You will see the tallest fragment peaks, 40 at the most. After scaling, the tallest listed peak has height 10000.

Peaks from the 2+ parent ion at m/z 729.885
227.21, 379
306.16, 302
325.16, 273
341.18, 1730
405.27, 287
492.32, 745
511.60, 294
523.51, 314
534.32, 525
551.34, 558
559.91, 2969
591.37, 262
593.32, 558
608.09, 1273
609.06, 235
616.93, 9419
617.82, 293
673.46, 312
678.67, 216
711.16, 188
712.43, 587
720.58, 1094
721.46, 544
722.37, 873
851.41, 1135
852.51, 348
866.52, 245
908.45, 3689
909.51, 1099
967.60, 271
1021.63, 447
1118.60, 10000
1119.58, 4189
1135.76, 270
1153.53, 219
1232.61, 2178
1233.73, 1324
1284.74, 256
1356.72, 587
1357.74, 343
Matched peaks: y2 at 306.16, y3 at 405.27, y4 at 492.32, y5 at 593.32, y6 at 722.37, y7 at 851.41, y8 at 908.45, y9 at 1021.63, y10 at 1118.60, y10²⁺ at 559.91, y11 at 1232.61, y11²⁺ at 616.93, y12²⁺ at 673.46, b2 at 227.21, b3 at 341.18, b5 at 551.34, b8 at 866.52, b9 at 967.60, b11 at 1153.53, b12 at 1284.74, y11-H2O²⁺ at 608.09, b5-NH3 at 534.32, b6-NH3 at 591.37, b11-H2O at 1135.76, a5 at 523.51, y7 M+1 at 852.51, y8 M+1 at 909.51, y10 M+1 at 1119.58, y11 M+1 at 1233.73
Candidate: LLNPLGEETSVMR (prob. 0.99)
Modified residues: none | Elemental formula: C62H107N17O21S | Share of listed intensity explained: 91% | Bond coverage: 12 of 12 | Species: Clostridioides difficile | Neutral mass: 1457.755 Da

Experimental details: The sample was taken from Clostridioides difficile 630. Sample details: strain: 630Δerm; material: cells; extract: cytosolic protein fraction; medium: brain heart infusion (BHI) complex medium; time: late exponential phase; internal standard: 15N-labelled cells grown on 15N-CDCM. The digestion used trypsin. The instrument in this experiment was LTQ Orbitrap Velos; ions were fragmented by CID. Fragments were measured at unit resolution, so match them within 0.5 m/z.